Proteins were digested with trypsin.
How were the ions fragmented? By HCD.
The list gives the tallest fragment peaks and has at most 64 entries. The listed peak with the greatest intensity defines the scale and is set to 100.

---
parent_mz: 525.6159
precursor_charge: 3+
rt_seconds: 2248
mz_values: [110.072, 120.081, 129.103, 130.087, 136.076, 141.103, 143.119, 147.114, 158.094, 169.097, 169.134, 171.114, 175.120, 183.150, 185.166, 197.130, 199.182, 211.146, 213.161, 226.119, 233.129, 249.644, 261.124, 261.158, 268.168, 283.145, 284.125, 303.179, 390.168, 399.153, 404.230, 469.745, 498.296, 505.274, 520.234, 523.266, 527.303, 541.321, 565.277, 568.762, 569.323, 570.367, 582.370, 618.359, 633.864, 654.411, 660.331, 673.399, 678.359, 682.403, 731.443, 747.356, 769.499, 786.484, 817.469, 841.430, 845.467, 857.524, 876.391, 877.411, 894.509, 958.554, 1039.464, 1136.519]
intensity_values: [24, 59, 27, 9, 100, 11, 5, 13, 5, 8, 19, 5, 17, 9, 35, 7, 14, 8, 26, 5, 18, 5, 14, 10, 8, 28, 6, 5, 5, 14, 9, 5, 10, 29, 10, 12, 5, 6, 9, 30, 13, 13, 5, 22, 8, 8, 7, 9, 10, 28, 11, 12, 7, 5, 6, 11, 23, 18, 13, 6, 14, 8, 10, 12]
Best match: LVILPYESHGYGAR [99%]
Modifications: none | Molecular formula: C73H111N19O20 | Monoisotopic mass: 1573.8253 Da | Precursor mass error: +0.4 ppm | Share of listed intensity explained: 35% | Backbone bonds with an ion: 9 of 13 | Precursor neutral mass: 1573.826 Da
What each peak is: 110.072 [Imm-H]; 136.076 [Imm-Y]; 158.094 [y(1)-17]; 175.120 [y(1)]; 185.166 [a(2)]; 213.161 [b(2)]; 303.179 [y(3)]; 390.168 [int PYE]; 520.234 [y(9)(2+)]; 523.266 [y(5)]; 568.762 [y(10)(2+)]; 660.331 [y(6)]; 747.356 [y(7)]; 876.391 [y(8)]; 1039.464 [y(9)]; 1136.519 [y(10)]
Likely also present: RVNQAIYLLTTGAR/3 at m/z 525.97, with 404.230 [y(4)]; 505.274 [y(5)]; 618.359 [y(6)]; 682.403 [b(6)]; 731.443 [y(7)]; 845.467 [b(7)]; 894.509 [y(8)]; 958.554 [b(8)]